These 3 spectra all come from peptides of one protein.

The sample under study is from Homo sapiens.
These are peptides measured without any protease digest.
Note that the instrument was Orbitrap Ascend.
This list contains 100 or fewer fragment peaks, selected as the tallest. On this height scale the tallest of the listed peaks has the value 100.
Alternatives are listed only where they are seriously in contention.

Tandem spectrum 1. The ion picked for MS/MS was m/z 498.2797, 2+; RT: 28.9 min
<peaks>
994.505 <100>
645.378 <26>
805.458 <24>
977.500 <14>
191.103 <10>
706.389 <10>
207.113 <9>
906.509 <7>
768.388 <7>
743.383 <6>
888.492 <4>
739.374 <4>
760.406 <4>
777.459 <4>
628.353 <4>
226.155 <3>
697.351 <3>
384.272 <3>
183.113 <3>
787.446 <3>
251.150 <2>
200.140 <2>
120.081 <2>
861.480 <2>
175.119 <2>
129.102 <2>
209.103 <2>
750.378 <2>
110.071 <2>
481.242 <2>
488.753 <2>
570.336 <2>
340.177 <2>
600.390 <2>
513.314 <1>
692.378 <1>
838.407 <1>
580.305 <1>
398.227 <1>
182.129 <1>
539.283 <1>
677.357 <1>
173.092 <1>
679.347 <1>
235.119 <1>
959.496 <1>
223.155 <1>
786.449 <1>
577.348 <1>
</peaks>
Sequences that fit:
- KPHITEVTA | almost certain, 99%
Peak annotations: 191.103: y2, 226.155: b2, 577.348: b5, 706.389: b6, 805.458: b7, 906.509: b8, 173.092: y2-H2O, 787.446: b7-H2O, 888.492: b8-H2O, 777.459: a7, 481.242: int(HITE), 110.071: immonium H

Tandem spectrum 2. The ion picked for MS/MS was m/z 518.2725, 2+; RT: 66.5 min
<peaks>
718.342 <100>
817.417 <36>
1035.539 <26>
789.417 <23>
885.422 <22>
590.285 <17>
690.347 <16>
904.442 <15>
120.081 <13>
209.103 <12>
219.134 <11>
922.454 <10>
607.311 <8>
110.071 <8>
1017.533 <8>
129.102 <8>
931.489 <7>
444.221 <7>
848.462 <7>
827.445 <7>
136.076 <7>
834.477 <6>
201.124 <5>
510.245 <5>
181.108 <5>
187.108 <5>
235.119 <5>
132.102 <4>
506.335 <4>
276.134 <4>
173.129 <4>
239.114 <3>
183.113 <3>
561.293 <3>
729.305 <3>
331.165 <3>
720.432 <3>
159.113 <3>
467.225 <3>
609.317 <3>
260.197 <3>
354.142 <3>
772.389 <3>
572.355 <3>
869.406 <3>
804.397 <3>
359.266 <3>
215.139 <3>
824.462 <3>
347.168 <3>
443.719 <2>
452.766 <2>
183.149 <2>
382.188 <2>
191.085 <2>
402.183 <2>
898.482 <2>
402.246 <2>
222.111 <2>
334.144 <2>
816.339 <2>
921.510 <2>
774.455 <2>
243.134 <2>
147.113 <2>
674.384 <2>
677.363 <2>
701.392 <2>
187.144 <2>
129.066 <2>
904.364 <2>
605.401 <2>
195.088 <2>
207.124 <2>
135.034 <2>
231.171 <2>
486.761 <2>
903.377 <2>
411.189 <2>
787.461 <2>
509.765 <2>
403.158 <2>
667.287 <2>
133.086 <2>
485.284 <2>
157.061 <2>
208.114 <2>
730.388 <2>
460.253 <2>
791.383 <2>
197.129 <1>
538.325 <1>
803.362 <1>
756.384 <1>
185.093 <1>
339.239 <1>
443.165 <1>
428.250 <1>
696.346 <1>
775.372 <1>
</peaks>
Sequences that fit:
- HAPHFQVSL | almost certain, 99%
Peak annotations: 132.102: y1, 219.134: y2, 730.388: y6, 827.445: y7, 898.482: y8, 209.103: b2, 222.111: b4++, 590.285: b5, 718.342: b6, 817.417: b7, 904.442: b8, 201.124: y2-H2O, 428.250: y4-H2O, 443.719: b8-H2O++, 181.108: a2, 690.347: a6, 789.417: a7, 509.765: precursor-NH3++, 1035.539: precursor, 159.113: int(VS-CO), 187.108: int(VS), 207.124: int(PH-CO), 235.119: int(PH), 276.134: int(FQ), 382.188: int(PHF), 510.245: int(PHFQ), 609.317: int(PHFQV), 696.346: int(PHFQVS), 110.071: immonium H, 120.081: immonium F

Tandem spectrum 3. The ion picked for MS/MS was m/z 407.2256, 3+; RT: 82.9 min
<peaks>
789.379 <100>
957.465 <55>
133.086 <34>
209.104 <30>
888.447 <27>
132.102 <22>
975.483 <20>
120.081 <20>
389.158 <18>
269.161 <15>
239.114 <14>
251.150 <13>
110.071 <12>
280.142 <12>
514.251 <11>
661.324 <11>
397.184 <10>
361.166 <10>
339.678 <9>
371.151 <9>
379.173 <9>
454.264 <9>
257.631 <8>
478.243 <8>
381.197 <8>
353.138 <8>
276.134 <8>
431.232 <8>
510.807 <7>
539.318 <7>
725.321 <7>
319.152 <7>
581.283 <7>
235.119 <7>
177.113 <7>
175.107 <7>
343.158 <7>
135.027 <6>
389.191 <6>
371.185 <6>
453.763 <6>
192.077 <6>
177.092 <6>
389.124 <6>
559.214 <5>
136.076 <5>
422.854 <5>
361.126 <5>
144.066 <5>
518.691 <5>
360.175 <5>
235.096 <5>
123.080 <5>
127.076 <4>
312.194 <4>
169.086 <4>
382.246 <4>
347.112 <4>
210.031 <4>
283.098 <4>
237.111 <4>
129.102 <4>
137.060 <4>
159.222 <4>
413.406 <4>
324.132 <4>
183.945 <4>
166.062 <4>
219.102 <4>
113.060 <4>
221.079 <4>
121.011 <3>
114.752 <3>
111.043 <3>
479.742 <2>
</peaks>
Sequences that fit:
- AHAPHFQVSLL | almost certain, 99%
Peak annotations: 132.102: y1, 209.104: b2, 280.142: b3, 514.251: b5, 257.631: b5++, 661.324: b6, 789.379: b7, 888.447: b8, 975.483: b9, 957.465: b9-H2O, 235.119: int(PH), 276.134: int(FQ), 110.071: immonium H, 120.081: immonium F

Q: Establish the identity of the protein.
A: Mucin-20 (MUC20, Q8N307).

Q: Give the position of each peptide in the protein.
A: KPHITEVTA (468-476), AHAPHFQVSLL (694-704), HAPHFQVSL (695-703).

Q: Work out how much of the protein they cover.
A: 20 of 709 residues (3%).